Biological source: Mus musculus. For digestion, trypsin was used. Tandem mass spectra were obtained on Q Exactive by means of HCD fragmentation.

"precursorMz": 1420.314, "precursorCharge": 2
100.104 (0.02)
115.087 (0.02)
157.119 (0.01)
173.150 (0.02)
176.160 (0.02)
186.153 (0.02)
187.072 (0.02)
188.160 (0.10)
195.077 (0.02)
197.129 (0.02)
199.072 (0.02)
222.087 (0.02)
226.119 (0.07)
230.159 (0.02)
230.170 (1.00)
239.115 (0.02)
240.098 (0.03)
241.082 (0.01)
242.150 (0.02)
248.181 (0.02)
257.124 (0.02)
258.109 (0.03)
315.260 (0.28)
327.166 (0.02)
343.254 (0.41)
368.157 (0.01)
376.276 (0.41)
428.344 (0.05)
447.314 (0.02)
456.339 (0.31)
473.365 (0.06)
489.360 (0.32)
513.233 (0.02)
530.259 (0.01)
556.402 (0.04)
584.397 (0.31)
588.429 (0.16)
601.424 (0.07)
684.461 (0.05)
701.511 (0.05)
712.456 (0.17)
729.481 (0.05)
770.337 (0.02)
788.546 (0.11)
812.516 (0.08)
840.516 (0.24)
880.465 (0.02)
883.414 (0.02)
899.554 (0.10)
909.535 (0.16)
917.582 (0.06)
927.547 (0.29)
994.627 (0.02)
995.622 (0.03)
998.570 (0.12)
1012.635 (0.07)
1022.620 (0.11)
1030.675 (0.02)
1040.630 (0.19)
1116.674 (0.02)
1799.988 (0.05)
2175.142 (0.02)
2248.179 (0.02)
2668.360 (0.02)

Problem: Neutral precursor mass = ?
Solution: Subtract 1.00728 from the m/z and multiply the result by 2: 2838.613 Da.

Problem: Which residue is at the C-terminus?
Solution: Residue: lysine (K).

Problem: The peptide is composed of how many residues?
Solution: Number of residues: 21.

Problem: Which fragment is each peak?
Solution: {"int(GE)": 187.072, "int(PQ)": 226.119, "intact tag": 230.170, "int(EQ-H2O)": 240.098, "int(LQ)": 242.150, "int(QQ)": 257.124, "int(EQ)": 258.109, "a1": 315.260, "int(PQT)": 327.166, "b1": 343.254, "y1": 376.276, "a2": 428.344, "b2": 456.339, "y2": 489.360, "int(PQTGE)": 513.233, "a3": 556.402, "b3": 584.397, "y3": 588.429, "a4": 684.461, "y4": 701.511, "b4": 712.456, "y5": 788.546, "a5": 812.516, "b5": 840.516, "a6": 899.554, "b6-H2O": 909.535, "y6": 917.582, "b6": 927.547, "a7": 1012.635, "b7-H2O": 1022.620, "y7": 1030.675, "b7": 1040.630, "y14": 1799.988}

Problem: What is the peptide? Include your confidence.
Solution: [TMT6plex]-LLQQQSLPQTGEQELESLVLK[TMT6plex]
Est. probability: 0.99

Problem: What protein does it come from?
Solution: Phosphatidylinositol 3,4,5-trisphosphate 5-phosphatase 2 (Inppl1, Q6P549), residues 247 to 267.

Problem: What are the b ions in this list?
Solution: b1, b2, b3, b4, b5, b6 and b7.